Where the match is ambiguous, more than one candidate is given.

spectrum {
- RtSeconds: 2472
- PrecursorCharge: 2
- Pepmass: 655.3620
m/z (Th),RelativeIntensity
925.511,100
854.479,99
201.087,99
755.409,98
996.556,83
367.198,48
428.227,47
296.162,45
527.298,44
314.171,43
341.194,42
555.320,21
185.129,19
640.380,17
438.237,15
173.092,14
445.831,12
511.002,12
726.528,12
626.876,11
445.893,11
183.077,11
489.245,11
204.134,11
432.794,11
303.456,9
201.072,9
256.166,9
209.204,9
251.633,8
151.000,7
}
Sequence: EALAAVDIVSHGK, probability 0.99
Modifications: none
Chemical formula: C57H96N16O19
Precursor error: +4.3 ppm
Share of listed intensity explained: 87%
Bonds covered: 10 of 12
Protein: POU domain, class 4, transcription factor 3 (POU4F3, Q15319)
Position in protein: 58-70
Taxon: Homo sapiens
Neutral mass: 1308.709 Da
Stretches of unproven order: E1-A2, G12-K13
Fragment assignments:
- a2, 173.092
- b2-H2O, 183.077
- int(AL), 185.129
- b2, 201.087
- y2, 204.134
- int(ALA), 256.166
- b3-H2O, 296.162
- b3, 314.171
- y3, 341.194
- b4-H2O, 367.198
- y4, 428.227
- b5-H2O, 438.237
- y5, 527.298
- b6, 555.320
- y6, 640.380
- y7, 755.409
- y8, 854.479
- y9, 925.511
- y10, 996.556

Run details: The sample originates from Homo sapiens. The method of fragmentation was HCD.